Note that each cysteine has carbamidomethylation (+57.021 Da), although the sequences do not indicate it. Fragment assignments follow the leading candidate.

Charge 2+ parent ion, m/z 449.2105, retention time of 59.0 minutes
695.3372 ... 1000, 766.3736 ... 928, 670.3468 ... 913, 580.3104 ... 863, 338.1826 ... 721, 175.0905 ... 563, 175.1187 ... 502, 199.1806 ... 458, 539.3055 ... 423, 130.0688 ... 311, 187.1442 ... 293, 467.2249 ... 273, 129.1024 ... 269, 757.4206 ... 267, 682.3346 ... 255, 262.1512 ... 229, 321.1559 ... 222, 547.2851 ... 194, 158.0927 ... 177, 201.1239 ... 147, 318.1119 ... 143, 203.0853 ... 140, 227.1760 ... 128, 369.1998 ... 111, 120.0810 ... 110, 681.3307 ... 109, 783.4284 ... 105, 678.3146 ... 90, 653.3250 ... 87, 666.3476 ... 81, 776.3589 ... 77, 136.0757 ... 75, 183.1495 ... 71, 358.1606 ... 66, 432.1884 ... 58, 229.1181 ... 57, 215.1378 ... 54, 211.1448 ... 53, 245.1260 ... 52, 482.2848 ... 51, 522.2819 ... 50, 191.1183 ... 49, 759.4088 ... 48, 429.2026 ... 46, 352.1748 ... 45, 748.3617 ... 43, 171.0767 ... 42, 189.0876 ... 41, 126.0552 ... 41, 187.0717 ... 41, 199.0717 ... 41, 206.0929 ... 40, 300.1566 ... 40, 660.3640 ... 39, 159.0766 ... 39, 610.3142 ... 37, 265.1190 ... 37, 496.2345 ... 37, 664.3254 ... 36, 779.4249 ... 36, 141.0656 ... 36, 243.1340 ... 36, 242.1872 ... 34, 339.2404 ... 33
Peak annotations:
  175.1187 y1 +R
  338.1826 y2 +Y
  467.2249 y3 +E
  580.3104 y4 +I
  695.3372 y5 +D
  766.3736 y6 +A
  203.0853 b2 +MA
  318.1119 b3 +D
  158.0927 y1-17
  321.1559 y2-17
  678.3146 y5-17
  748.3617 y6-18
  175.0905 a2
  159.0766 internal-AD-28
  187.0717 internal-AD
  201.1239 internal-DI-28
  215.1378 internal-IE-28
  229.1181 internal-DI
  243.1340 internal-IE
  300.1566 internal-ADI
  358.1606 internal-DIE
  136.0757 immonium Y
First choice: MADIEYR
Confidence: very strong, 99%
Other contenders: none found
PTMs: none | Monoisotopic mass: 896.4062 Da | Precursor mass error: +0.3 ppm | Explained intensity: 53% | Bond coverage: 6 of 6 | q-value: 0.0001 | Protein match: Replication factor C subunit 5 (RFC5, P40937) | Protein positions: 305-311 | Organism: Homo sapiens | Observed mass: 896.406 Da | Residues the ladder does not order: none
Another precursor seems to contribute: LIMGIGHR (2+), giving b2 227.1760, y3 369.1998, y4 482.2848, y5 539.3055, y6 670.3468, y7 783.4284

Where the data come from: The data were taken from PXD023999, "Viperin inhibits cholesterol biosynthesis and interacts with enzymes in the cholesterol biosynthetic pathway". The sample derives from Homo sapiens. The study asks how the antiviral protein viperin affects cholesterol biosynthesis and which proteins it binds. FLAG-tagged viperin or empty vector was expressed in HEK293T cells, and anti-FLAG immunoprecipitates were analysed by label-free proteomics in triplicate to define the viperin interactome. The sample: strain: HEK293T; material: cells; genotype: 3x-FLAG-viperin overexpression; treatment: anti-FLAG pull-down; extract: anti-FLAG immunoprecipitation. Digest: trypsin. The spectra come from Orbitrap Fusion, and fragmentation was by HCD.